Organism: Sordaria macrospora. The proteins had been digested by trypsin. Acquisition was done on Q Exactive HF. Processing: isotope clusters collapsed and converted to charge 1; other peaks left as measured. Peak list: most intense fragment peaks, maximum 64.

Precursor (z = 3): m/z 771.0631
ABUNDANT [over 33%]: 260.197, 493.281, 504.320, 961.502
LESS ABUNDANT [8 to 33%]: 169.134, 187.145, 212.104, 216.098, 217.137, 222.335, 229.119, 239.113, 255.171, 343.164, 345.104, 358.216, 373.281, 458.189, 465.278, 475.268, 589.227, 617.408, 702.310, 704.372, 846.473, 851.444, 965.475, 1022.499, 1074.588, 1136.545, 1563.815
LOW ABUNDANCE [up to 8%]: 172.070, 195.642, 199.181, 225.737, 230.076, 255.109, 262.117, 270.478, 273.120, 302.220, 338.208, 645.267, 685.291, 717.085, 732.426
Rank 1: (fo)-IITHPNFNGNTLDNDIMLIK, 90%
Modified residues: formylation on the N-terminus; Calculated monoisotopic mass: 2310.1678 Da; Precursor mass error: -0.1 ppm; Intensity explained: 82%; Cleavages seen: 15 of 19; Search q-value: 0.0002; Order taken from the database: I1-I2, T3-H4, P5-N6, I19-K20
Marked peaks:
* 961.502 = y8
* 260.197 = y2
* 493.281 = b4
* 504.320 = y4
* 704.372 = b6
* 851.444 = b7
* 458.189 = internal-LDND
* 1074.588 = y9
* 255.171 = b2
* 373.281 = y3
* 187.145 = y3 2+
* 345.104 = internal-DND
* 475.268 = b4-H2O
* 846.473 = y7
* 216.098 = internal-NT
* 212.104 = internal-PN
* 1136.545 = b10
* 965.475 = b8
* 239.113 = internal-TH
* 1022.499 = b9
* 229.119 = internal-LD
* 617.408 = y5
* 358.216 = internal-IML
* 338.208 = b3-H2O
* 230.076 = internal-DN
* 273.120 = internal-GNT
* 255.109 = internal-GNT-H2O
* 172.070 = internal-NG
* 732.426 = y6
* 262.117 = internal-NF